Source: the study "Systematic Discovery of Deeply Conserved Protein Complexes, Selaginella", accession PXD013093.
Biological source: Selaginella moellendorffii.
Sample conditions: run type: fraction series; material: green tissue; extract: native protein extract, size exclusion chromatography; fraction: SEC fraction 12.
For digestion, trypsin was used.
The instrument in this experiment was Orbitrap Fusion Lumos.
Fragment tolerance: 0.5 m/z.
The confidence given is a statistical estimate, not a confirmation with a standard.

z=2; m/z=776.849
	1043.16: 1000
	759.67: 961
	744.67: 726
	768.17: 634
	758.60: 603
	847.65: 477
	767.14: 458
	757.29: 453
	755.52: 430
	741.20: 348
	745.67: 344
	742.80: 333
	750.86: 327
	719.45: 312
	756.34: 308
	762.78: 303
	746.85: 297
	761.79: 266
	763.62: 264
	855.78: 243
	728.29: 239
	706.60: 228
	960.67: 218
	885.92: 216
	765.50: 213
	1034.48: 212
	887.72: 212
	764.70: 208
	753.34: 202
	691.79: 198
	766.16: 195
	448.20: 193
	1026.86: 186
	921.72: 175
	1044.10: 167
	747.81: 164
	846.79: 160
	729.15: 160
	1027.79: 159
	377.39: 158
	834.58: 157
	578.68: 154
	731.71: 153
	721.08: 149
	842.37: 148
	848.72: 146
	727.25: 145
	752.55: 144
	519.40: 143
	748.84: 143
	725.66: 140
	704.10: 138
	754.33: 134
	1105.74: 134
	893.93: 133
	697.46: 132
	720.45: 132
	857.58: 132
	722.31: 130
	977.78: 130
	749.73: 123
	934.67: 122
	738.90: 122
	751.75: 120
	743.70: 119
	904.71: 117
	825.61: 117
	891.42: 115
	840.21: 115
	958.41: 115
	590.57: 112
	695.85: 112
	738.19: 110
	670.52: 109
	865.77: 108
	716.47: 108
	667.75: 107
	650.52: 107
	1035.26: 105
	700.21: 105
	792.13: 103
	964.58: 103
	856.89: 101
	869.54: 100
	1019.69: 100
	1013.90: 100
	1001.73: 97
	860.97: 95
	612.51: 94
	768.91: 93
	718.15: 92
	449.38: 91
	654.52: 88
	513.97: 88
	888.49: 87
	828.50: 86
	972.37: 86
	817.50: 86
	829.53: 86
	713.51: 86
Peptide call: FSDDQLQEAAASDR (confidence 0.90)
Modified residues: none; Molecular formula: C63H97N19O27; Calculated monoisotopic mass: 1551.6801 Da; Bond coverage: 7 of 13; Precursor neutral mass: 1551.683 Da
Assigned peaks:
377.39 y3
519.40 y5
590.57 y6
706.60 b6
719.45 y7
720.45 y7 13C
768.17 precursor-H2O²⁺
817.50 b7-NH3
834.58 b7
847.65 y8
848.72 y8 13C
960.67 y9
1034.48 b9
1105.74 b10